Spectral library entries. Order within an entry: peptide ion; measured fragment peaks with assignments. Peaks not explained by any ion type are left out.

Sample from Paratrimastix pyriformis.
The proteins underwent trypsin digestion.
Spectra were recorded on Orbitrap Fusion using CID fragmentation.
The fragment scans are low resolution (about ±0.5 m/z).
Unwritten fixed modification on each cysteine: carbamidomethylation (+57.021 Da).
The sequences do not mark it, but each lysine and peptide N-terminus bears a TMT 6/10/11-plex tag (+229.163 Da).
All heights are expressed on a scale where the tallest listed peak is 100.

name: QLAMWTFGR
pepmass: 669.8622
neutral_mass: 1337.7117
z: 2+
mz_values: [330.3, 358.2, 362.2, 471.4, 480.3, 542.3, 661.0, 673.4, 797.4, 831.5, 859.4, 868.3, 942.5, 960.5, 981.6, 1107.6, 1164.7]
intensity_values: [19, 58, 12, 46, 19, 77, 100, 17, 36, 15, 44, 59, 15, 40, 87, 12, 22]
label: ["a1", "b1", "y3-NH3", "b2", "y4", "b3", "precursor-H2O++", "b4", "y6", "a5", "b5", "y7", "b6-H2O", "b6", "y8", "b7", "b8"]
Assignment confidence: high, 99%

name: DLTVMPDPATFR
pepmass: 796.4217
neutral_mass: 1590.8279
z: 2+
mz_values: [345.2, 458.2, 559.3, 573.3, 591.3, 592.3, 630.4, 658.3, 787.5, 789.4, 934.5, 1001.6, 1134.6]
intensity_values: [4, 3, 4, 2, 100, 6, 4, 11, 5, 8, 4, 89, 2]
label: ["b1", "b2", "b3", "y5-H2O", "y5", "y5 isotope", "a4", "b4", "precursor-H2O++", "b5", "y8", "b7", "y10"]
Assignment confidence: high, 99%

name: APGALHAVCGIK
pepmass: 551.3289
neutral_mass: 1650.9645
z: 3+
mz_values: [353.8, 376.3, 388.8, 424.3, 473.8, 489.4, 507.3, 526.4, 546.3, 582.4, 639.2, 689.4, 706.5, 707.5, 776.6, 805.4, 806.6, 876.5, 946.6]
intensity_values: [5, 23, 64, 100, 60, 7, 13, 5, 27, 17, 50, 3, 54, 8, 7, 34, 4, 19, 3]
label: ["y4++", "y1", "b6++", "b7++", "b8++", "y2", "y7++", "b4", "y3", "b10++", "b11++", "y4-NH3", "y4", "y4 isotope", "b6", "y5", "y5 isotope", "y6", "b8"]
Assignment confidence: high, 99%